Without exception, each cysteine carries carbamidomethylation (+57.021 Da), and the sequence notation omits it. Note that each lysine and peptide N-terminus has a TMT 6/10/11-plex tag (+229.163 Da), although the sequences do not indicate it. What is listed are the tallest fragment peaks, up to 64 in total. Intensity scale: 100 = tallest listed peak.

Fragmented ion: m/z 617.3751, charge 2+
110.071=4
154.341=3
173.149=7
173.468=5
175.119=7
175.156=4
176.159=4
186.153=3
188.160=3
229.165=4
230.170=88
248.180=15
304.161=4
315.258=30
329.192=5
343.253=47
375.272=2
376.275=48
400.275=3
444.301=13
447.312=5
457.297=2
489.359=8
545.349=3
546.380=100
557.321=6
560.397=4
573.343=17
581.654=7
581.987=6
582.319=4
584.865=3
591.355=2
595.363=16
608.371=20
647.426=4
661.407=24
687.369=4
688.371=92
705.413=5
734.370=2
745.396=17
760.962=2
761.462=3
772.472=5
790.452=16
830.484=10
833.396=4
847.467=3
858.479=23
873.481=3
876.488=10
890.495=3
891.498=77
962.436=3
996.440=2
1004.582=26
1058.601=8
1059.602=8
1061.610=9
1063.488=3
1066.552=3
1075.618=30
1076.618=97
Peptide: ITEDGIK, 99%
Calculated monoisotopic mass: 1232.7382 Da; Mass error: -2.1 ppm; Cleavages seen: 6 of 6; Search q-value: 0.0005; Source protein: Malate synthase (CTHT_0012510, G0S166); Residues whose order the peaks leave open: none
Labelled peaks:
ion	m/z
whole tag	230.17
a1	315.26
b1	343.25
y1	376.28
b2	444.30
y2	489.36
a3	545.35
y3	546.38
b3	573.34
p-H2O++	608.37
y4	661.41
b4	688.37
b5	745.40
y5	790.45
a6	830.48
b6	858.48
y6-H2O	873.48
y6	891.50

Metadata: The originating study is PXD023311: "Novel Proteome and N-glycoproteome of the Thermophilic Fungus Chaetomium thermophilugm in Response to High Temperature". Sample source (organism): Thermochaetoides thermophila. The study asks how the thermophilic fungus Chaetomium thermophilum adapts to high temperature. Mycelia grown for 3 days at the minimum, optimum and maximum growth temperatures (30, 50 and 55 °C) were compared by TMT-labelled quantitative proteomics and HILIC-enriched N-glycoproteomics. Experimental condition: strain: CGMCC 3.17990; material: mycelium; medium: CCM medium; time: 3 days growth; temperature: 30, 50 and 55 °C mixed in one TMT set; fraction: 12. The digest was prepared with trypsin. The instrument was Q Exactive Plus, and the fragmentation method was HCD.